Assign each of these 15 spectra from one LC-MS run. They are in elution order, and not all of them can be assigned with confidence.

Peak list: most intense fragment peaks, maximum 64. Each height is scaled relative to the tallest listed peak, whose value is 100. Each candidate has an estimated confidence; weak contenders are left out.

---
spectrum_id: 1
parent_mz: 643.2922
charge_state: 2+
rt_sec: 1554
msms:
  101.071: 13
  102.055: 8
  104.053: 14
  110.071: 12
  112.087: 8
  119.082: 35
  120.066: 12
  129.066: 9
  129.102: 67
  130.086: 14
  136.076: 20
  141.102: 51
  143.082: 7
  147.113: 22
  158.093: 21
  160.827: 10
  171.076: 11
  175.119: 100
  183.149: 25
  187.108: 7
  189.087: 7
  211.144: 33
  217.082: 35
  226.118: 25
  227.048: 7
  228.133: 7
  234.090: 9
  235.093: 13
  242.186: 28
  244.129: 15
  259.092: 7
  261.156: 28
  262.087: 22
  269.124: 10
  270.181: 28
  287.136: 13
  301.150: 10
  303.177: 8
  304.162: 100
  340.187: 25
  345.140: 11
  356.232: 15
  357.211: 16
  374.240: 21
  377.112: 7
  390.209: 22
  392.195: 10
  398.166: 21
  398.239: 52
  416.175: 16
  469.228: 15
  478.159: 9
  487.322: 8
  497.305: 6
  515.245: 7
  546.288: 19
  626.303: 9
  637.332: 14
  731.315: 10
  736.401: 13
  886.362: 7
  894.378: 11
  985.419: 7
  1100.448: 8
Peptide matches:
#1 (+57.02)-KDVDEAYM(+15.99)NK [0.40]
#2 something else [0.60]
What each peak is: E immonium 102.06; M immonium 104.05; y(1)-18 129.10; y(1)-17 130.09; Y immonium 136.08; y(1) 147.11; y(2)-17 244.13; y(2) 261.16; b(2) 301.15; b(4) 515.25; y(7) 886.36; y(8) 985.42; y(9) 1100.45

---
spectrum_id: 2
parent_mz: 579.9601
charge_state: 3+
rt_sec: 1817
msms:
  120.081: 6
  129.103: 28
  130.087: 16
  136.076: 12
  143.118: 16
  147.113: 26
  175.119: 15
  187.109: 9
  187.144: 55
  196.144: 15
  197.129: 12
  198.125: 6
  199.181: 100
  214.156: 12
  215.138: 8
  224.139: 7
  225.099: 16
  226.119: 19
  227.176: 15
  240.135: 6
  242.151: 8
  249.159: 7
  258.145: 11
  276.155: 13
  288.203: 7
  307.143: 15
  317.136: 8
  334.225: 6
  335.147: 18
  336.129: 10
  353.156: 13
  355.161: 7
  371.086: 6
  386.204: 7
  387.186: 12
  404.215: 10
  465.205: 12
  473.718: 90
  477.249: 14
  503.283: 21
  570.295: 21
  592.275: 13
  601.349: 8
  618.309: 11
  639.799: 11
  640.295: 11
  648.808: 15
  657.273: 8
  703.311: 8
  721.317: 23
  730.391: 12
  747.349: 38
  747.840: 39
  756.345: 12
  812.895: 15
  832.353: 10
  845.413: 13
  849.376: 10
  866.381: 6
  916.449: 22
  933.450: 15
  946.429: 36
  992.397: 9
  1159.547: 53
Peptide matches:
#1 LIQSHPESAED(+14.02)LQEK [0.55]
#2 LIQSHPESAE(+14.02)DLQEK [0.30]
#3 something else [0.15]
What each peak is for the first candidate: y(1)-18 129.10; y(1)-17 130.09; y(1) 147.11; a(2) 199.18; b(2) 227.18; y(2)-18 258.15; y(2) 276.16; internal QSH-18 335.15; internal QSH 353.16; y(3)-18 386.20; y(3)-17 387.19; y(3) 404.22; y(11)-18(2+) 639.80; y(11)-17(2+) 640.30; y(11)(2+) 648.81; y(13)-18(2+) 747.35; y(13)-17(2+) 747.84; y(13)(2+) 756.35; y(14)(2+) 812.90; y(8) 933.45; y(10) 1159.55

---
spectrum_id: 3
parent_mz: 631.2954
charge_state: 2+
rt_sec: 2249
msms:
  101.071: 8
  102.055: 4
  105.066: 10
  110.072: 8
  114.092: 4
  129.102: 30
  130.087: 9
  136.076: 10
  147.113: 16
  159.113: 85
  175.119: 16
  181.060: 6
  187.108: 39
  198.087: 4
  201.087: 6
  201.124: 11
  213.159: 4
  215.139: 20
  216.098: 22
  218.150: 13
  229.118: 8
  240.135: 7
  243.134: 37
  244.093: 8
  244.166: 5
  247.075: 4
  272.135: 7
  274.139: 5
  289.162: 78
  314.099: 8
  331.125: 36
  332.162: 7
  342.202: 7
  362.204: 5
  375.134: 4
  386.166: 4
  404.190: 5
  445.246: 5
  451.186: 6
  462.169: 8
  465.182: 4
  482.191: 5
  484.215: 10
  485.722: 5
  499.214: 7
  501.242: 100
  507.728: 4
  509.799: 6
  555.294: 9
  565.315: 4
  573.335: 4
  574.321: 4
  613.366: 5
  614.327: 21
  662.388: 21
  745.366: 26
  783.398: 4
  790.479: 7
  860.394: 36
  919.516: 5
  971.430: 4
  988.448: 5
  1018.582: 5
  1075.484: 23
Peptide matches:
#1 SVSQDMIPDNR [0.99]
Monoisotopic mass: 1260.5769 Da; Explained intensity: 63%
What each peak is: Q immonium 101.07; a(2) 159.11; y(1) 175.12; b(2) 187.11; internal SQ-18 198.09; internal SQ 216.10; internal QD 244.09; internal DM 247.08; y(2)-17 272.14; b(3) 274.14; y(2) 289.16; internal SQD 331.13; internal QDM 375.13; y(3) 404.19; internal SQDM 462.17; y(4)-17 484.22; y(8)-18(2+) 485.72; b(5)-18 499.21; y(4) 501.24; y(5) 614.33; y(6) 745.37; y(7) 860.39; y(8)-17 971.43; y(8) 988.45; y(9) 1075.48

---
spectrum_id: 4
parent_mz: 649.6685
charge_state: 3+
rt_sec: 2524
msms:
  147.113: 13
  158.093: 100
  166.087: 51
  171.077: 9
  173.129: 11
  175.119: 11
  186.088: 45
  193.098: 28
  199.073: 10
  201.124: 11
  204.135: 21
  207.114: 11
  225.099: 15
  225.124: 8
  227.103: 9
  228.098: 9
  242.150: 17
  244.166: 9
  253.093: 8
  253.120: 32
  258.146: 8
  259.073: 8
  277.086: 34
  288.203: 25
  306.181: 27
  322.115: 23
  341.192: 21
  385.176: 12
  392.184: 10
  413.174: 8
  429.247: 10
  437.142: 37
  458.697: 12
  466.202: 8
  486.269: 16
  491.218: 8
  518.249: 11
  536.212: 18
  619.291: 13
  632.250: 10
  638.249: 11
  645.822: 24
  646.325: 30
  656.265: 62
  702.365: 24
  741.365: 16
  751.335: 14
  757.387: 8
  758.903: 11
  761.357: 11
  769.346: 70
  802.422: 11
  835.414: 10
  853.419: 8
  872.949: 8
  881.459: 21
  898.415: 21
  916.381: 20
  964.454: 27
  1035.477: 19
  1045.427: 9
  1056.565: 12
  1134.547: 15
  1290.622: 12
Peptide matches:
#1 NAMNELQDELMTIRLR [0.30]
#2 ELATQ(+0.98)IYDEAKKFAYR [0.10]
#3 something else [0.60]
What each peak is for the first candidate: a(2) 158.09; y(1) 175.12; b(2) 186.09; y(2) 288.20; y(14)-17(2+) 872.95; y(14)(2+) 881.46; b(8) 916.38; b(9) 1045.43

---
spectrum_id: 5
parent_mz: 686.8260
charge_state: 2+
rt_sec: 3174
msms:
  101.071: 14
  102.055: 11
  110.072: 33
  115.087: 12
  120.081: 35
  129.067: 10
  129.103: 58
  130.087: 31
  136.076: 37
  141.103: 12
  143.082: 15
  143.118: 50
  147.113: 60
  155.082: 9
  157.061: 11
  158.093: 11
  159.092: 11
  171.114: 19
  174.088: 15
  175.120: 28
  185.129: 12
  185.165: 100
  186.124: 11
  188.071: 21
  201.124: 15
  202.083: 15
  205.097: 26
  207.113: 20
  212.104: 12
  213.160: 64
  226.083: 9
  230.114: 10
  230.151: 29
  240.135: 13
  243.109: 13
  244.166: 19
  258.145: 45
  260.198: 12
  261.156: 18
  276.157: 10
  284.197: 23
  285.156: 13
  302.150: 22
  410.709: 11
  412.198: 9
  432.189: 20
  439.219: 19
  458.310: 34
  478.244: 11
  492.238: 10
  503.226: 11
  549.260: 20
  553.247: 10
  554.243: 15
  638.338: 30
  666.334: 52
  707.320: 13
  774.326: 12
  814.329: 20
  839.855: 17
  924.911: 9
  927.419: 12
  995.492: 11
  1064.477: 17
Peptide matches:
#1 SRDHGLPGYNAW [0.70]
#2 something else [0.30]
What each peak is: H immonium 110.07; Y immonium 136.08; W immonium 159.09; y(1) 205.10; b(8)(2+) 410.71; b(9)(2+) 492.24; b(10)(2+) 549.26; b(5) 553.25; a(6) 638.34; b(6) 666.33; y(6) 707.32

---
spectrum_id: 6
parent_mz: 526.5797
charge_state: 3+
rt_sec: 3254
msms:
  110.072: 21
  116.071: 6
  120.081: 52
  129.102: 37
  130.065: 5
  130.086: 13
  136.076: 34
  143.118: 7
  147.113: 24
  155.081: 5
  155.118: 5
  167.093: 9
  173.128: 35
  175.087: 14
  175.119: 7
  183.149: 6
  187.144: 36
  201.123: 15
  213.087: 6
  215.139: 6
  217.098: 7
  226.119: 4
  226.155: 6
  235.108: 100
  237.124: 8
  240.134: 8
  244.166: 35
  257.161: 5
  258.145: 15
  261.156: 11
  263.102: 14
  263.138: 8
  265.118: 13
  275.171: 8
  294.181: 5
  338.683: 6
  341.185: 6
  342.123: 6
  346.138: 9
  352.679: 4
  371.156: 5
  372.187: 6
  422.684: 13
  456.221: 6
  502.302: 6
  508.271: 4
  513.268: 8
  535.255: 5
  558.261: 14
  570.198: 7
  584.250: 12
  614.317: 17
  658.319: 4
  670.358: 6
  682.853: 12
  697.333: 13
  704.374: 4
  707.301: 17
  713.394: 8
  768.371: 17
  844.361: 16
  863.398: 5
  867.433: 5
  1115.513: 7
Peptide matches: no confident match

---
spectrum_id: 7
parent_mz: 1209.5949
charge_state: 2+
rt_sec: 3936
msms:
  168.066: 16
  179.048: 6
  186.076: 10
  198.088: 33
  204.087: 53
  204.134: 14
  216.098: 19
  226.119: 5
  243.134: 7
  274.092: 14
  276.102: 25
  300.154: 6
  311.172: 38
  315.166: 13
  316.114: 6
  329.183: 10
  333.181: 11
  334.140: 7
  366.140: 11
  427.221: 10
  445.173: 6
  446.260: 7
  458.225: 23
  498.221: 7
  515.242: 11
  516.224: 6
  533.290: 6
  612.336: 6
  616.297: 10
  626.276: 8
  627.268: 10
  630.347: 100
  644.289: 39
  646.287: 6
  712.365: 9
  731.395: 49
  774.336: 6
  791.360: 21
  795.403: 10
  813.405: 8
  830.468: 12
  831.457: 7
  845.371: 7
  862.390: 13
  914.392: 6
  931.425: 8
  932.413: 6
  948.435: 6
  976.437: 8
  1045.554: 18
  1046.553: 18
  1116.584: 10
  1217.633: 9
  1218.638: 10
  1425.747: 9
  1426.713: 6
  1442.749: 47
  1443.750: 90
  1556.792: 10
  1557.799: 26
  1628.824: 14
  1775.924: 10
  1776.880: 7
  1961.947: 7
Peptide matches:
#1 ASRE(+14.02)GEFANPQTASQVTPSLEGK [0.35]
#2 ASREGE(+14.02)FANPQTASQVTPSLEGK [0.30]
#3 ASR(+14.02)EGEFANPQTASQVTPSLEGK [0.20]
What each peak is for the first candidate: internal SQ-18 198.09; y(2) 204.13; internal SQ 216.10; internal PQ 226.12; internal LE 243.13; internal LEG 300.15; internal QVT-18 311.17; y(3)-18 315.17; internal QVT 329.18; y(3) 333.18; internal GEF 334.14; internal PSLE 427.22; y(4) 446.26; b(5)-17 498.22; y(5) 533.29; y(6)-18 612.34; b(6)-17 627.27; y(6) 630.35; b(6) 644.29; y(7) 731.40; b(7)-17 774.34; b(7) 791.36; y(8) 830.47; b(8)-17 845.37; b(8) 862.39; b(9) 976.44; y(10) 1045.55; y(10) M+1 1046.55; y(11) 1116.58; y(12) 1217.63; y(12) M+1 1218.64; y(14)-17 1425.75; y(14) 1442.75; y(15) 1556.79

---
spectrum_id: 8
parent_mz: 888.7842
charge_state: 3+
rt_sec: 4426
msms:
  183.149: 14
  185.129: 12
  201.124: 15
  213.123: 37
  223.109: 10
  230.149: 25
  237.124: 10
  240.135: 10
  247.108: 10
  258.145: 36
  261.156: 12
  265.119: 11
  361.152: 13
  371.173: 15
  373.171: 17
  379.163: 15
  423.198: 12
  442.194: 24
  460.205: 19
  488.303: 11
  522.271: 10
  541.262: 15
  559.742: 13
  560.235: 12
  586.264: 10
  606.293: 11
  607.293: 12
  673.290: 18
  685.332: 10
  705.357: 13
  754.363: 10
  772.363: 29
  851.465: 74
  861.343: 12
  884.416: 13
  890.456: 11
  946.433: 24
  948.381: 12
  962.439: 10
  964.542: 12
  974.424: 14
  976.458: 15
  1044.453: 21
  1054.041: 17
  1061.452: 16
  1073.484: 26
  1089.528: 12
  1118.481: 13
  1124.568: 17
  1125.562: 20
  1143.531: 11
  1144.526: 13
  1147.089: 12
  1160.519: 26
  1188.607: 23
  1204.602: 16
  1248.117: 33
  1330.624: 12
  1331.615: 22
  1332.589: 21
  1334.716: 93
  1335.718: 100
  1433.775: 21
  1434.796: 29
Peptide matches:
#1 (+57.02)-LSDSVSYGDHIVPIC(+57.02)LPHEELVK [0.35]
#2 something else [0.65]
What each peak is: a(2) 230.15; b(2)-18 240.14; b(2) 258.15; internal PIC(+57.02) 371.17; b(3) 373.17; internal GDHI 423.20; b(4)-18 442.19; b(4) 460.21; y(4) 488.30; b(5)-18 541.26; b(10)(2+) 559.74; internal PHEELV 705.36; y(7) 851.47; y(8) 964.54; b(10) 1118.48; y(9) 1124.57; y(9) M+1 1125.56; b(20)-18(2+) 1144.53; b(12) 1330.62; y(11) 1334.72; y(11) M+1 1335.72; y(12) 1433.78

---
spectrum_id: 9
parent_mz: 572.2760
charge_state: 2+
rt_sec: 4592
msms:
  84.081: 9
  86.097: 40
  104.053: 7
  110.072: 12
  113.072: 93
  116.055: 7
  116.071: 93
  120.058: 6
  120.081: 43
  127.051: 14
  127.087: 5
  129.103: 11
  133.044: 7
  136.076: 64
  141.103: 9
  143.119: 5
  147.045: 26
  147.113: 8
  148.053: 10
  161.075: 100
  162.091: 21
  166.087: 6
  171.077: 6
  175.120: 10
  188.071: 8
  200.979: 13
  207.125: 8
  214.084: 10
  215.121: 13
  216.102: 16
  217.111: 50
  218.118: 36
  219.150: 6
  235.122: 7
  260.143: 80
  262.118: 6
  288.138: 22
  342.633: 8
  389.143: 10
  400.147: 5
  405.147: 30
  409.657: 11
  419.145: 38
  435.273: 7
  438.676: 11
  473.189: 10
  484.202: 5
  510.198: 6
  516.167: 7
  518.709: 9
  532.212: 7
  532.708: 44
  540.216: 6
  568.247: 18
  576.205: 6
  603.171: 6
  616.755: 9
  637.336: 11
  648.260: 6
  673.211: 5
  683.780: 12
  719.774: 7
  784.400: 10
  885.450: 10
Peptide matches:
#1 (+57.02)-NSTFSDIFR [0.30]
#2 something else [0.70]
What each peak is: L/I immonium 86.10; F immonium 120.08; y(1) 175.12; y(3) 435.27; y(5) 637.34; y(6) 784.40; y(7) 885.45

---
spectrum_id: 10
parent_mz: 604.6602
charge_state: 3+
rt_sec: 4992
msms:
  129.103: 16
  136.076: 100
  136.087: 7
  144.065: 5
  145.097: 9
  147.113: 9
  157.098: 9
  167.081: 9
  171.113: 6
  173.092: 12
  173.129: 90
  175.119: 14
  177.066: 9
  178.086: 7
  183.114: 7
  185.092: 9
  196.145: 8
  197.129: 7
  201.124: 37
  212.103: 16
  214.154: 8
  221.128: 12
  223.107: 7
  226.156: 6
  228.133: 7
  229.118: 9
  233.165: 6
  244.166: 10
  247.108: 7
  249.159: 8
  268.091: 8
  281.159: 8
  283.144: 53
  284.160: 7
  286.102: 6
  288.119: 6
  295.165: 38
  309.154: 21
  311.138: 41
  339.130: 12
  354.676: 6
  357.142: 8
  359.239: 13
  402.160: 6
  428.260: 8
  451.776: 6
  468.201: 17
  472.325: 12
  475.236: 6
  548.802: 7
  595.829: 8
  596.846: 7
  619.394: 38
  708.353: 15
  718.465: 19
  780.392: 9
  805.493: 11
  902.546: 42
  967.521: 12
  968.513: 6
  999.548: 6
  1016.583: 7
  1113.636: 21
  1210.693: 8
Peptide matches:
#1 SITADNPPNPSVFIALR [0.99]
Monoisotopic mass: 1810.9577 Da; Explained intensity: 39%
What each peak is: a(2) 173.13; y(1) 175.12; b(2)-18 183.11; b(2) 201.12; b(3)-18 284.16; internal TAD 288.12; internal NPP 309.15; y(3) 359.24; internal TADN 402.16; y(8)(2+) 451.78; y(4) 472.33; y(11)-18(2+) 596.85; y(5) 619.39; y(6) 718.47; y(7) 805.49; y(8) 902.55; y(9) 1016.58; y(10) 1113.64; y(11) 1210.69

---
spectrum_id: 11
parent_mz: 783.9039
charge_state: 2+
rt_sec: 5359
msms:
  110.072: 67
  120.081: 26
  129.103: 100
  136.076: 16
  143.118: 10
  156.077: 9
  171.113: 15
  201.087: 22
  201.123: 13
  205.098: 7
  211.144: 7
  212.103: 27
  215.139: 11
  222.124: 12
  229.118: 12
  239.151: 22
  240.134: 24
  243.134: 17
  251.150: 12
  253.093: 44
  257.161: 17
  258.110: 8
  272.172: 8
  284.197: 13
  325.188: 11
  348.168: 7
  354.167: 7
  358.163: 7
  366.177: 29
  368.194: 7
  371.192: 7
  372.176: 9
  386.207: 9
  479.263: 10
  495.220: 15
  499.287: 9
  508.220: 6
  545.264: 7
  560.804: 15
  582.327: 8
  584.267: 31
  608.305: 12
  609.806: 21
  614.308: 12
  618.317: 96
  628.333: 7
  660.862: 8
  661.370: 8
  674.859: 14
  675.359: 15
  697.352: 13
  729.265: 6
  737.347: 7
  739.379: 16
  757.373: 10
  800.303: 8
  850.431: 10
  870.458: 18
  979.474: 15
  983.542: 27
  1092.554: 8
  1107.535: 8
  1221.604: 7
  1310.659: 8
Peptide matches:
#1 KQELEEILHDLEA [0.99]
Monoisotopic mass: 1565.7937 Da; Explained intensity: 63%
What each peak is: H immonium 110.07; y(2)-18 201.09; internal DL-28 201.12; internal EL-28 215.14; internal DL 229.12; b(2)-18 239.15; b(2)-17 240.13; internal EL 243.13; internal LH 251.15; internal HD 253.09; b(2) 257.16; internal QE 258.11; internal ELE-18 354.17; internal DLE 358.16; internal LHD 366.18; b(3)-18 368.19; internal QEL 371.19; internal ELE 372.18; b(3) 386.21; internal ILHD 479.26; internal HDLE 495.22; b(4) 499.29; b(9)(2+) 560.80; y(5) 584.27; b(10)-17(2+) 609.81; b(10)(2+) 618.32; b(5) 628.33; b(11)(2+) 674.86; b(11)(2+) M+1 675.36; y(6) 697.35; b(12)(2+) 739.38; b(6) 757.37; b(7) 870.46; b(8) 983.54; y(11) 1310.66

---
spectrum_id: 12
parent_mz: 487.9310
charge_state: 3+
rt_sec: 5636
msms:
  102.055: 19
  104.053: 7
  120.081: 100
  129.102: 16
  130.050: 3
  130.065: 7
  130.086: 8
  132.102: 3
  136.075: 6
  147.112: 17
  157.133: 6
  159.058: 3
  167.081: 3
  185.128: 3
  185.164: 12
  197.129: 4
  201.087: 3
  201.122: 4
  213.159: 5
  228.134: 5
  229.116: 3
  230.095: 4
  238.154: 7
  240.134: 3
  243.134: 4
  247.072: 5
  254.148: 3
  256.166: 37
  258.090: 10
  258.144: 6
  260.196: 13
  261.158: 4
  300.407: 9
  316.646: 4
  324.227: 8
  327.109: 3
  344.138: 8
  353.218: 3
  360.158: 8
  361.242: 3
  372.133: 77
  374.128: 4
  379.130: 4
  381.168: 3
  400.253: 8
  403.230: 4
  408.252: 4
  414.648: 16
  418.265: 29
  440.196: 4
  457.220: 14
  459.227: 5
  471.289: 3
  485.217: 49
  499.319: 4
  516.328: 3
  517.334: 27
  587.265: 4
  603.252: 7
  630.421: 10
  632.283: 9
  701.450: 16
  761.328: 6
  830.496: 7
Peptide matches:
#1 (+26.02)-C(+57.02)ANLFEALVGTLK [0.90]
Monoisotopic mass: 1460.7697 Da; Explained intensity: 73%
What each peak is: E immonium 102.06; F immonium 120.08; y(1)-18 129.10; y(1)-17 130.09; y(1) 147.11; internal AL-28 157.13; a(1) 159.06; internal AL 185.13; internal LV-28 185.16; internal EA 201.09; y(4)-17(2+) 201.12; internal LV 213.16; internal NL 228.13; a(2) 230.10; internal VGT-18 240.13; b(2) 258.09; internal VGT 258.14; y(2) 260.20; internal LF 261.16; a(3) 344.14; y(3) 361.24; b(3) 372.13; y(4)-18 400.25; y(4) 418.27; a(4) 457.22; b(4) 485.22; y(5)-18 499.32; y(5) 517.33; y(6) 630.42; b(5) 632.28; y(7) 701.45; b(6) 761.33; y(8) 830.50

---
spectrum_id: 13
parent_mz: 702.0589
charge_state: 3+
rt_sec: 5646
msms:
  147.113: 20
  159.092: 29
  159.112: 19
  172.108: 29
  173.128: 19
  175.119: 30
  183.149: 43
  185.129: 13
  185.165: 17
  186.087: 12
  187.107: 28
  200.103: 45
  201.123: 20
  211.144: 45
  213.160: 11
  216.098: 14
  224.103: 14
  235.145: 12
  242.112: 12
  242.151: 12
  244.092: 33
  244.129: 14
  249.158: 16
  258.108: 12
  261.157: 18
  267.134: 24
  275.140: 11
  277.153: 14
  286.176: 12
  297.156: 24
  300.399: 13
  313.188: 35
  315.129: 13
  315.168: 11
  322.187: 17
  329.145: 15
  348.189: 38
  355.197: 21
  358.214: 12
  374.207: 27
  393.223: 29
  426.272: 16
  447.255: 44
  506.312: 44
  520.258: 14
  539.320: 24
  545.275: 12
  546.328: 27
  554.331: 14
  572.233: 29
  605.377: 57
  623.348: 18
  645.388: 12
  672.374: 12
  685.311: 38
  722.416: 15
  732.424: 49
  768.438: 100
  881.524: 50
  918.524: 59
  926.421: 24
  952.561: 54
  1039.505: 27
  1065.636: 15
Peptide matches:
#1 NEAQEIPSGLLALYVLAFR [0.90]
Monoisotopic mass: 2103.1364 Da; Explained intensity: 43%
What each peak is: y(1) 175.12; a(2) 216.10; internal PSG-18 224.10; internal PSG 242.11; b(2) 244.09; b(3) 315.13; y(2) 322.19; internal EAQ 329.15; internal ALY 348.19; internal IPSG 355.20; y(3) 393.22; y(4) 506.31; internal PSGLLA 539.32; b(5) 572.23; y(5) 605.38; b(6) 685.31; y(6) 768.44; y(7) 881.52; b(9) 926.42; y(8) 952.56; b(10) 1039.51; y(9) 1065.64

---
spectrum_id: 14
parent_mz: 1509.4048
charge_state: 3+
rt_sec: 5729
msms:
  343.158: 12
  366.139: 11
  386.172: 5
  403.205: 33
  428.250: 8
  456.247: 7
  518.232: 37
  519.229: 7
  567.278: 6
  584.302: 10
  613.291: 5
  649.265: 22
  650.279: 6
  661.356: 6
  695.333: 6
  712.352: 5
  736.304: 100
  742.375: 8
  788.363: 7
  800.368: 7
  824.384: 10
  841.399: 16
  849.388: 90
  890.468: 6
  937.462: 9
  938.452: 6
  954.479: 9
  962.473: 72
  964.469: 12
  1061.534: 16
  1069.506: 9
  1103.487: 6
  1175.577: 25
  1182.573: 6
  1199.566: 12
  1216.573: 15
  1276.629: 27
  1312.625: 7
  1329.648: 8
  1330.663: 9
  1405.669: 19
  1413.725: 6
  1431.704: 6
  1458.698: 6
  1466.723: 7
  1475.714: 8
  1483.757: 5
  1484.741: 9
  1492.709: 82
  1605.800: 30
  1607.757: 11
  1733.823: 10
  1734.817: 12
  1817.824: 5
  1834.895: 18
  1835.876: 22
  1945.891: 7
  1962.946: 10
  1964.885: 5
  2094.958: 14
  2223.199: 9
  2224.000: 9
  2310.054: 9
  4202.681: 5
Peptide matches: unidentified

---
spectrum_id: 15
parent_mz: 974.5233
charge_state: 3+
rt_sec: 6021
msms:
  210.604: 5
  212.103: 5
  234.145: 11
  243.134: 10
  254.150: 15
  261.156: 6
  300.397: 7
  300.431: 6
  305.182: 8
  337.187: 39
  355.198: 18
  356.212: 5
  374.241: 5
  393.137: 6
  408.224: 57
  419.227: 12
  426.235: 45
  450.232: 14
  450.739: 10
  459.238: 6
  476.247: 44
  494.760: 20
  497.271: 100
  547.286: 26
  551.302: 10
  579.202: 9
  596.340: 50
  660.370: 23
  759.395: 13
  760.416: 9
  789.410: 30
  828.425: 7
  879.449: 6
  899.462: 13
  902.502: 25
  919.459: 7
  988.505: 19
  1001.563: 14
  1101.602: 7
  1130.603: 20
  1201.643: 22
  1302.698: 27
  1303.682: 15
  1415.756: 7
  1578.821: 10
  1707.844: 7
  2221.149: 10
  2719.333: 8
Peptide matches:
#1 (+26.02)-VGATAAVYSAAILEYLTAEVLELAGNASK [0.90]
Monoisotopic mass: 2920.5434 Da; Explained intensity: 79%
What each peak is: y(2) 234.15; internal LE 243.13; b(3) 254.15; y(3) 305.18; b(4)-18 337.19; b(4) 355.20; b(5)-18 408.22; y(4) 419.23; b(5) 426.24; y(5) 476.25; b(6) 497.27; y(6) 547.29; b(7) 596.34; y(7) 660.37; b(8) 759.40; y(8) 789.41; b(9)-18 828.43; b(10)-18 899.46; y(9) 902.50; b(11) 988.51; y(10) 1001.56; b(12) 1101.60; y(11) 1130.60; y(12) 1201.64; y(13) 1302.70; y(14) 1415.76; y(15) 1578.82

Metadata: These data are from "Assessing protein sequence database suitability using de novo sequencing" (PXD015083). The study evaluates automated de novo peptide sequencing as a way to judge whether tandem mass spectra contain peptide spectra and whether a protein sequence database suits a sample from unsequenced species or mixed communities. Various samples were analysed, including human cells, nematodes, insects, cave bear bone, fish hydrogel and glacial silt; this run is the ampullae of Lorenzini hydrogel from a little skate. Recorded for this sample: organism: Leucoraja erinacea (little skate); material: ampullae of Lorenzini hydrogel; extract: tryptic digest, MCX solid phase extraction. Protein digestion was performed with trypsin. Fragmentation method: HCD.